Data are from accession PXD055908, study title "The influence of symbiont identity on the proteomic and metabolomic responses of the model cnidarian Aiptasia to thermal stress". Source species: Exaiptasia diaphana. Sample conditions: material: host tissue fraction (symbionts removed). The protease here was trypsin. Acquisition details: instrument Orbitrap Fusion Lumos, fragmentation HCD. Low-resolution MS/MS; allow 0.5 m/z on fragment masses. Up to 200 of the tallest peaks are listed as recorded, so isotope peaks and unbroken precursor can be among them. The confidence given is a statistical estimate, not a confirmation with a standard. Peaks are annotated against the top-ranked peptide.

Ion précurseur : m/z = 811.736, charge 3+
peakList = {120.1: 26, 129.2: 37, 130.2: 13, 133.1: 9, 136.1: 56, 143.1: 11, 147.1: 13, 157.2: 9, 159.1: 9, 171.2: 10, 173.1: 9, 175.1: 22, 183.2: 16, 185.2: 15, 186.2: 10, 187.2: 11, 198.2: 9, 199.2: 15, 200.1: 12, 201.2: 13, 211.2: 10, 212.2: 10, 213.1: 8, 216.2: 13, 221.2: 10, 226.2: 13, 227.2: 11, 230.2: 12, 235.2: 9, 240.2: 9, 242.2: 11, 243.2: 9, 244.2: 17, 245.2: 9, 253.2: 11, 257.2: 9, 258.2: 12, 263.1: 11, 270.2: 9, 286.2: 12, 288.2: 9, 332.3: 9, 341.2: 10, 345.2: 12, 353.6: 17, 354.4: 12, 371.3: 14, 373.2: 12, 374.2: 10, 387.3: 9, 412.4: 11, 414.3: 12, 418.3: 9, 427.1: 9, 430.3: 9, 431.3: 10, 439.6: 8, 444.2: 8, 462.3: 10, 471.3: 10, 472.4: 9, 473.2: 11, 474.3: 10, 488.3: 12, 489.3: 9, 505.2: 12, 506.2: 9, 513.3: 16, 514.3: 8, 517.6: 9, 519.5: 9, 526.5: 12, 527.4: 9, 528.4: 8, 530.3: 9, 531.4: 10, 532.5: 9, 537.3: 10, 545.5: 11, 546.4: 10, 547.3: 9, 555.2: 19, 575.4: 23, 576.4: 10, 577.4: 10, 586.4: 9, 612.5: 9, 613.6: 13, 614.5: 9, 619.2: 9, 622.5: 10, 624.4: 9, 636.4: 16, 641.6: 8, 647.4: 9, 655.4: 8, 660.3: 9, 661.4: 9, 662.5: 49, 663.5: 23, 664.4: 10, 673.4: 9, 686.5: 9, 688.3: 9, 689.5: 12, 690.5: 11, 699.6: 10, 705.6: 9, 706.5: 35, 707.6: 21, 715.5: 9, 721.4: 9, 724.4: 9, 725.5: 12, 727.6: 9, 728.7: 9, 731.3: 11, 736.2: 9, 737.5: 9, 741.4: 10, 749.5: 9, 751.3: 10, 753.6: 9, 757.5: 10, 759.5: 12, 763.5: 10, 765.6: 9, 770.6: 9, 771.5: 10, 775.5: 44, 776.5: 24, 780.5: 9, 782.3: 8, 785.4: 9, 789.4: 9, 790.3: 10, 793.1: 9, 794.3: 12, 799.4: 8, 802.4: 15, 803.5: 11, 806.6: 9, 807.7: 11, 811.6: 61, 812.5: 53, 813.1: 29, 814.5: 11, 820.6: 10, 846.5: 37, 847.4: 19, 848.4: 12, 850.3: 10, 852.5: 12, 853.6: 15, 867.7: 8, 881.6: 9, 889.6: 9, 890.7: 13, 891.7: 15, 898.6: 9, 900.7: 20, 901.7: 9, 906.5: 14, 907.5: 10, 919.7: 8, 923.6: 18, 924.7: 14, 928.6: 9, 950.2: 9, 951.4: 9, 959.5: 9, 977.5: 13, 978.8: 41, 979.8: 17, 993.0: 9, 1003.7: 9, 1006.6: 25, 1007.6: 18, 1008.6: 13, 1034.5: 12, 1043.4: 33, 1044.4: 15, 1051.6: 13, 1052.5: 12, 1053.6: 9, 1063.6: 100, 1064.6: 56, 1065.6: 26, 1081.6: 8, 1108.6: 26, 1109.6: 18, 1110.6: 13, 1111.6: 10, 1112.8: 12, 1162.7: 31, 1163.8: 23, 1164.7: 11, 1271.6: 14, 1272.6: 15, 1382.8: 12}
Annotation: 120.1 immonium F, 136.1 immonium Y, 175.1 y1, 387.3 y3, 488.3 y4, 513.3 b4, 575.4 y5, 576.4 y5 isotope, 636.4 b11 2+, 662.5 y6, 724.4 b6, 775.5 y7, 776.5 y7 isotope, 846.5 y8, 847.4 y8 isotope, 852.5 b7, 923.6 b8, 1006.6 y9, 1007.6 y9 isotope, 1034.5 b9-NH3, 1051.6 b9, 1063.6 y10, 1064.6 y10 isotope, 1108.6 b10, 1109.6 b10 isotope, 1162.7 y11, 1163.8 y11 isotope, 1271.6 b11, 1382.8 y13
Rank 1: FLHDPNQAQGYVGC[Carbamidomethyl]ALSSTIVR
Posterior probability: 0.99
Alternatives: none found
Modifications: carbamidomethylation on C14; Explained intensity: 27%; Cleavages seen: 16 of 21; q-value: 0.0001; Protein: Methanethiol oxidase (A0A913X4R7); Order not shown by the fragments: F1-D4, P5-N6, I20-V21